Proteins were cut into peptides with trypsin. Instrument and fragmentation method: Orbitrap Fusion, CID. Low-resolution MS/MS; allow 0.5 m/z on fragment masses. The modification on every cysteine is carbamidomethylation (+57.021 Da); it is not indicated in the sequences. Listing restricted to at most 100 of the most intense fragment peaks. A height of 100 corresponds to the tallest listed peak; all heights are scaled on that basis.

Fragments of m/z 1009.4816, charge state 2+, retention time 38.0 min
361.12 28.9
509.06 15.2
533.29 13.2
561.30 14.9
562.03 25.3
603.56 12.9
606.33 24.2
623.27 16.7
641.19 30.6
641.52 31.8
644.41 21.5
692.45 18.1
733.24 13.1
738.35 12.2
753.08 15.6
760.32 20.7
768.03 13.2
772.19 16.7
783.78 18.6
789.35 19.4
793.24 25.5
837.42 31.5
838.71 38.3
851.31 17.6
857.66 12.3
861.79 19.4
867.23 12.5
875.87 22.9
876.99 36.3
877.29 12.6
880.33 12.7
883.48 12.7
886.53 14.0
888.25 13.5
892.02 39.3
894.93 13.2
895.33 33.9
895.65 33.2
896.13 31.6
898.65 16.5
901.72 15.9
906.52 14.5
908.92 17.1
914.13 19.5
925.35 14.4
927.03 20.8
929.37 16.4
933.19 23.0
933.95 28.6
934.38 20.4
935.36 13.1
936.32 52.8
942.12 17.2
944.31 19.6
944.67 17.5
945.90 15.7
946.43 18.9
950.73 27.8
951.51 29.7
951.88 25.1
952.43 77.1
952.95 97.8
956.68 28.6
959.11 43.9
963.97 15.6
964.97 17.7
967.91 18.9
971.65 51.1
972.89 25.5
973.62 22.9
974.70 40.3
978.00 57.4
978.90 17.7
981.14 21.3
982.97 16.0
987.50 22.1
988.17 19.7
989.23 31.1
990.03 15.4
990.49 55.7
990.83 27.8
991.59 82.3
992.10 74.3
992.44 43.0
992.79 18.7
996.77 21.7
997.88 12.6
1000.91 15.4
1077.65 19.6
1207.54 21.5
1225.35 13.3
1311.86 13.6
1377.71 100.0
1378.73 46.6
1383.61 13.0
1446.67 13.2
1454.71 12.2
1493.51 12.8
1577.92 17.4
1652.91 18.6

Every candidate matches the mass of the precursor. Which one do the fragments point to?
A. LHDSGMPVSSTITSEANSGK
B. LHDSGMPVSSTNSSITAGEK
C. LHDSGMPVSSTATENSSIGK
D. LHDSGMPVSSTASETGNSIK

Candidate A. Number of matched b and y ions: 13 for A, 9 for B, 10 for C and 10 for D.

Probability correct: 99%
Ions assigned: y14 1377.71, y19²⁺ 952.95, y14 isotope 1378.73, b8 837.42, b6 or y13²⁺ 641.19, y8 793.24, b12-H2O 1207.54, y17 1652.91, y7 692.45, b6-H2O 623.27, y9 or b9-H2O 906.52, b7 738.35